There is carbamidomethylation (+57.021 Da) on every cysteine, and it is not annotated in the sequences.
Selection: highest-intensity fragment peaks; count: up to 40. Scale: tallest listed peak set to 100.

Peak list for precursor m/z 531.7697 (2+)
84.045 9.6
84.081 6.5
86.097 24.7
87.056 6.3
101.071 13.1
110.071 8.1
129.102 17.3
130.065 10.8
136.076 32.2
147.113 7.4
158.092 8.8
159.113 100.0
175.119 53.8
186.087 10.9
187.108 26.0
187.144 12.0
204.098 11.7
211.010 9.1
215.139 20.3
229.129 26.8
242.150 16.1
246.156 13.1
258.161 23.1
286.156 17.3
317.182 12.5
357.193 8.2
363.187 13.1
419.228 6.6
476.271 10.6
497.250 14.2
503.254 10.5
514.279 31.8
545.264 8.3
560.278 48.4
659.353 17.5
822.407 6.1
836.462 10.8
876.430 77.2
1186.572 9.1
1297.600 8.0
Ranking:
#1 SVGDEVITDK (90%)
Molecular formula: C44H75N11O19; Error: +0.7 ppm; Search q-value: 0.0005; Observed mass: 1061.525 Da; Order not shown by the fragments: S1-V2, G3-V6, T8-D9
Fragment annotation: imm. E-H2O 84.045; imm. K-NH3 84.081; imm. L/I 86.097; y1-H2O 129.102; y1 147.113; a2 159.113; b2 187.108; y3 363.187; y4 476.271; y8 876.430

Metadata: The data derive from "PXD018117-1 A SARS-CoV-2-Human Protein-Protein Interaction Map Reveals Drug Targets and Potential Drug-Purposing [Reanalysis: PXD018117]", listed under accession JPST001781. The proteins were cleaved with trypsin. The spectra were recorded on Q Exactive Plus.